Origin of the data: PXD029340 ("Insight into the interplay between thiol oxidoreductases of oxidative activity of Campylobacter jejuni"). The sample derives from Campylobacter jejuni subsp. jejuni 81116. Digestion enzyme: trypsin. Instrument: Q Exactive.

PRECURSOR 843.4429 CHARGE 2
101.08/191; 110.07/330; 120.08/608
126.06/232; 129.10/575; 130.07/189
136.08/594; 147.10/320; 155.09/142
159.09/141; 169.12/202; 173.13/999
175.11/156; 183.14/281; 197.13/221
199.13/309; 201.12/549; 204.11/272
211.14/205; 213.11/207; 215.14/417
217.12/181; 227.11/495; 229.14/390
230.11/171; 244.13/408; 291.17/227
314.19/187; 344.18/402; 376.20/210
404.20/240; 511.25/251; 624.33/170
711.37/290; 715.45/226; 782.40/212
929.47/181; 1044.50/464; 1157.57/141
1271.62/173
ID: SILTNIDFASLGYSGK [99%]
Modified residues: none | Explained intensity: 40% | Backbone bonds with an ion: 10 of 15 | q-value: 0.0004 | Neutral mass: 1684.871 Da | Order not fixed by the main ion series: S1-I2, L3-T4, G12-Y13, S14-K16
Peak annotations:
101.08/191 (?); 110.07/330 (?); 120.08/608 (imm F)
126.06/232 (?); 129.10/575 (?); 130.07/189 (?)
136.08/594 (imm Y); 147.10/320 (?); 155.09/142 (?)
159.09/141 (?); 169.12/202 (?); 173.13/999 (a2)
175.11/156 (?); 183.14/281 (?); 197.13/221 (?)
199.13/309 (?); 201.12/549 (b2); 204.11/272 (?)
211.14/205 (?); 213.11/207 (?); 215.14/417 (?)
217.12/181 (?); 227.11/495 (?); 229.14/390 (?)
230.11/171 (?); 244.13/408 (?); 291.17/227 (y3)
314.19/187 (?); 344.18/402 (?); 376.20/210 (?)
404.20/240 (?); 511.25/251 (y5); 624.33/170 (y6)
711.37/290 (y7); 715.45/226 (?); 782.40/212 (y8)
929.47/181 (y9); 1044.50/464 (y10); 1157.57/141 (y11)
1271.62/173 (y12)